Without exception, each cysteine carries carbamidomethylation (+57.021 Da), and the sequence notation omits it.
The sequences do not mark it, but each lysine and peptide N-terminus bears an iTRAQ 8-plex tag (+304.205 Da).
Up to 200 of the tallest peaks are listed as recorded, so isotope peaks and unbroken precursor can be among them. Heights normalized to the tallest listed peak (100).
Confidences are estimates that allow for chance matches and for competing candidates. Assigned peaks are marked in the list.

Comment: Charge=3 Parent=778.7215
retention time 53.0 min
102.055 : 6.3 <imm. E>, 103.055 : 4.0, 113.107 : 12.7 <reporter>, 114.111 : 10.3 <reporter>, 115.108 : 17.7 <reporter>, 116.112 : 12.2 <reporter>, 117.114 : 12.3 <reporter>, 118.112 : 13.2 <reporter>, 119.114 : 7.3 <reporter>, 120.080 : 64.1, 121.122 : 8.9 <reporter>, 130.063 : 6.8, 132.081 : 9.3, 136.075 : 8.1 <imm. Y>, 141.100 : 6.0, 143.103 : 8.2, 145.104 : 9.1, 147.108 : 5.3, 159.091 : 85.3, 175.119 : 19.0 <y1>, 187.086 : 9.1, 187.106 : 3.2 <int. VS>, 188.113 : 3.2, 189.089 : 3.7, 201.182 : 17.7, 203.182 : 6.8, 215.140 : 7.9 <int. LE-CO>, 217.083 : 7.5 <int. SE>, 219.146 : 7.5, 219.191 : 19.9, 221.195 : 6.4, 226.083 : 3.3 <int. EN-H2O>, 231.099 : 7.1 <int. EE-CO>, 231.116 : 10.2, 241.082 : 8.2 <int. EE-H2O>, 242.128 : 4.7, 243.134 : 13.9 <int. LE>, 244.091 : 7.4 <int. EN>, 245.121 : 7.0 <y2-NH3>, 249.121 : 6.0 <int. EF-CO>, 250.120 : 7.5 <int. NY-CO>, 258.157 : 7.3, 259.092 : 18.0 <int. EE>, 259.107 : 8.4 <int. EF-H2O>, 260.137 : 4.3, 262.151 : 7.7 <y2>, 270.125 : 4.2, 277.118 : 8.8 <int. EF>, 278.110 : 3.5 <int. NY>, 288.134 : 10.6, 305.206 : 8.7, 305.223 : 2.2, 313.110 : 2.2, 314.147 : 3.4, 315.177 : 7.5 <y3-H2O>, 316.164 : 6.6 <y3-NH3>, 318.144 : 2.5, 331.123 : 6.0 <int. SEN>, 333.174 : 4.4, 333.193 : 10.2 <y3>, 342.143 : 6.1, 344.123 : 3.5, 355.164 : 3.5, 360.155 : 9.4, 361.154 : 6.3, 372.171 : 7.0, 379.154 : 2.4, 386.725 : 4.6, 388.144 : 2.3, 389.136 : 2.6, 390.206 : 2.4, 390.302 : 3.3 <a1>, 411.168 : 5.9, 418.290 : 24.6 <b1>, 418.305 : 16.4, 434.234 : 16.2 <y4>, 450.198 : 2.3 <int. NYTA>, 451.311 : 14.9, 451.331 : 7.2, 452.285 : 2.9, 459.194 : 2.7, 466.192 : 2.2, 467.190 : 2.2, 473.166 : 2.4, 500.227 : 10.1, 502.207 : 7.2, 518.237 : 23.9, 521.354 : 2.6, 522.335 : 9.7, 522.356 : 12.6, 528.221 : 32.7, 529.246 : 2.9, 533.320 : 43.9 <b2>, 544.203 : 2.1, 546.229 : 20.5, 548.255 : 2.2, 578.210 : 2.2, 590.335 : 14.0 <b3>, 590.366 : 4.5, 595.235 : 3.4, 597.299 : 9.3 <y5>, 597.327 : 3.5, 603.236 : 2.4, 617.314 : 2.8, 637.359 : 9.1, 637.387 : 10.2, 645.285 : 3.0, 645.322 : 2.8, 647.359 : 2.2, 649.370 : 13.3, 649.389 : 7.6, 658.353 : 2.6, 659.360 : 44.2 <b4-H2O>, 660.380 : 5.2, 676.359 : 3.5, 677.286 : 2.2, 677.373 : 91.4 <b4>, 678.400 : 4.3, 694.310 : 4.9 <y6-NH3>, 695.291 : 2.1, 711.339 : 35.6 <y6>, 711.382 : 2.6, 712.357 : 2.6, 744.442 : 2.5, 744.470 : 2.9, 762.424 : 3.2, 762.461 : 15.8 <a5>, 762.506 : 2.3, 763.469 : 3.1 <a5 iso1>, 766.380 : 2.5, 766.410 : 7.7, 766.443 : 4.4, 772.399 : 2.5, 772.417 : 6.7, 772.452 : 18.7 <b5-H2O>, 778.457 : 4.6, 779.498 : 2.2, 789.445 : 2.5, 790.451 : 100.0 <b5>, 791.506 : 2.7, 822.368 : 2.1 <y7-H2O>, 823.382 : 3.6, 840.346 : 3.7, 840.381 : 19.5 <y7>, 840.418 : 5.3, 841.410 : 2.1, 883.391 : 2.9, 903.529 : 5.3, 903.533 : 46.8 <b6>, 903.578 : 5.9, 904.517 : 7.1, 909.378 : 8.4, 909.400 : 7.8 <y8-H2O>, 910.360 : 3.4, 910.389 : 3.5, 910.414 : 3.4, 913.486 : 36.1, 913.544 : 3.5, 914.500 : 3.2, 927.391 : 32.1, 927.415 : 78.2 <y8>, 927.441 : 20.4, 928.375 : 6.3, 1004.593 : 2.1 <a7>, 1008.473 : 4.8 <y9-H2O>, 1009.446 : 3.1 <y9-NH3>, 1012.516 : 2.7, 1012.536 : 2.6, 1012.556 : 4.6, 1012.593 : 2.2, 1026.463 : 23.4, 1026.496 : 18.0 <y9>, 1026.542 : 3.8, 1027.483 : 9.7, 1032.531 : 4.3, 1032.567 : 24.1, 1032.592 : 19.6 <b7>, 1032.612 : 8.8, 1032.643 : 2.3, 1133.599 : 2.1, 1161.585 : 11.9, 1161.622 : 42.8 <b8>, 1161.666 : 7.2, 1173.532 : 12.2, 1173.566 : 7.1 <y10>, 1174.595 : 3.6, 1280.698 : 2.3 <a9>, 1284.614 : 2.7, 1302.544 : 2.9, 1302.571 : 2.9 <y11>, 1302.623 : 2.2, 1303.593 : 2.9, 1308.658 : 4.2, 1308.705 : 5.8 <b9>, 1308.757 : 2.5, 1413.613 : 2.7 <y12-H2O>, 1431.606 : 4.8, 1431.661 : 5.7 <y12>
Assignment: LDGSILEEFVSENYTASR
Match confidence: very high
Other candidates: none in contention
Elemental formula: C95[13C]7H160N25[15N]O36 | Error: -11.4 ppm | Explained intensity: 49% | Backbone bonds with an ion: 17 of 17 | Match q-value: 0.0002 | Measured neutral mass: 2333.143 Da | Order taken from the database: none

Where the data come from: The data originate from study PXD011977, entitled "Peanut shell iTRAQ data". The sample is from Arachis hypogaea. Conditions of this sample: run type: fraction series; material: shell; extract: high-pH reversed-phase peptide fraction; itraq channels: mixed treatment conditions. Proteolytic enzyme: trypsin. Spectra were acquired on TripleTOF 5600.